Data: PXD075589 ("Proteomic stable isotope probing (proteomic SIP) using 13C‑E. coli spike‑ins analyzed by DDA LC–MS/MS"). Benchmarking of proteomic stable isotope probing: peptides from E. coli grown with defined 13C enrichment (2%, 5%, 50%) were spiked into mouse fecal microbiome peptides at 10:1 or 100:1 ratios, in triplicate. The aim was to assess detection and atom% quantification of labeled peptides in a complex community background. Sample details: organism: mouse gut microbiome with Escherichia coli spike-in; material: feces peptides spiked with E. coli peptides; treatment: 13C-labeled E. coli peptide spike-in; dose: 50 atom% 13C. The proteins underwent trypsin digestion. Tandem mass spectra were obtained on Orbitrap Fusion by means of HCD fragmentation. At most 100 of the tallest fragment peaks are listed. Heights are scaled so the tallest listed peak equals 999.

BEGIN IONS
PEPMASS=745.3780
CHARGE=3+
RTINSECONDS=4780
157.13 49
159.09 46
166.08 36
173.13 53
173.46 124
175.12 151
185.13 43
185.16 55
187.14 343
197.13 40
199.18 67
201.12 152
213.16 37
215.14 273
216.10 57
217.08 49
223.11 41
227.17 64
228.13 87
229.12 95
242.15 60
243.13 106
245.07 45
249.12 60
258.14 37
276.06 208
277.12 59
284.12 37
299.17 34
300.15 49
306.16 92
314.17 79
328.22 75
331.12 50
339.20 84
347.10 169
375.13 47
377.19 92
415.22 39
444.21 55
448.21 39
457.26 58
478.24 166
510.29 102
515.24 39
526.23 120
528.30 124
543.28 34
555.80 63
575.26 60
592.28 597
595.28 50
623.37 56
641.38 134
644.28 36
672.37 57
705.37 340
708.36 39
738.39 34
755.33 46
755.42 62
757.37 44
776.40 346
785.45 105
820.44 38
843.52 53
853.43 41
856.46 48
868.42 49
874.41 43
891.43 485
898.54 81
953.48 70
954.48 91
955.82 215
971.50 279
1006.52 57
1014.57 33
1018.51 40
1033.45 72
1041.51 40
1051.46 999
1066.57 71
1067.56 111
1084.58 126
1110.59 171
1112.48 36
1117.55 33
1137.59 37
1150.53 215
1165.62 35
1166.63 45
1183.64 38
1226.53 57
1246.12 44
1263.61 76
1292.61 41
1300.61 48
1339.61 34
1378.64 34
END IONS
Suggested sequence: TILEALNTDLVC(cam)DAINTAMR
Match confidence: very strong
Alternative assignments: nothing close
Precursor mass error: +1.8 ppm
Stretches of unproven order: T1-I2
Annotated peaks: y9 (1051.46), y5 (592.28), y8 (891.43), y7 (776.40), a2 (187.14), y6 (705.37), b9 (971.50), b2 (215.14), y10 (1150.53), C(cam)D internal (276.06), C(cam)DA internal (347.10), y4 (478.24), DL-CO internal (201.12), y1 (175.12), b6 (641.38), b10 (1084.58), b5 (528.30), y9++ (526.23), b10-NH3 (1067.56), LE internal (243.13), b5-H2O (510.29), DL internal (229.12), y3 (377.19), y2 (306.16), b9-NH3 (954.48), LN internal (228.13), LEA internal (314.17), y11 (1263.61), b3 (328.22), y9-H2O (1033.45), b10-H2O (1066.57), b9-H2O (953.48), IL-CO internal (199.18), IL internal (227.17), b7 (755.42), y5-NH3 (575.26), b4 (457.26), NT internal (216.10), b6-H2O (623.37), LNTD internal (444.21), LV-CO internal (185.16), NTD internal (331.12), DAI internal (300.15), AL-CO internal (157.13), TD internal (217.08), VC(cam)D internal (375.13), b11-NH3 (1166.63), y8-NH3 (874.41), AL internal (185.13), b2-H2O (197.13), LV internal (213.16), b7-NH3 (738.39), ALN internal (299.17), y12 (1378.64), precursor++ (1117.55)